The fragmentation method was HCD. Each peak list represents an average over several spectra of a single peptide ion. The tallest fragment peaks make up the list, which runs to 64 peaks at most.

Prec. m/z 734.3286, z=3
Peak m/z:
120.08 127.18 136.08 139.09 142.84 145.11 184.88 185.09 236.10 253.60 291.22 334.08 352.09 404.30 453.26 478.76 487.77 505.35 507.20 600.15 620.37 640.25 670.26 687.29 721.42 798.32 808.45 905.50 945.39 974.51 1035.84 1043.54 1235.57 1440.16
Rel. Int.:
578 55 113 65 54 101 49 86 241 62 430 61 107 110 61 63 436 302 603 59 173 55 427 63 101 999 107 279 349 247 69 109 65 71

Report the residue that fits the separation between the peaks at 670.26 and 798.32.
The gap equals 128.06 and corresponds to glutamine (Q), which has a residue mass of 128.06.

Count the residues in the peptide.
Peptide length = 16 residues.

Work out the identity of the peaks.
291.22 -> y1; 404.30 -> y2; 505.35 -> y3; 620.37 -> y4; 721.42 -> y5; 808.45 -> y6; 905.50 -> y7; 453.26 -> y7^2; 507.20 -> b3; 670.26 -> b4; 798.32 -> b5; 945.39 -> b6; 974.51 -> y8-98; 487.77 -> y8-98^2; 185.09 -> int(PS); 334.08 -> int(PSS(+79.97)-18); 352.09 -> int(PSS(+79.97)); 120.08 -> Imm-F; 136.08 -> Imm-Y; 145.11 -> whole tag

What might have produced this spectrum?
(+144.10)-SC(+57.02)DYQFPSS(+79.97)PSTDTLK(+144.10)
Match probability: 85%
Other contenders: (+144.10)-SC(+57.02)DYQFPS(+79.97)SPSTDTLK(+144.10) (confidence 15%)
The site of the modification is ambiguous.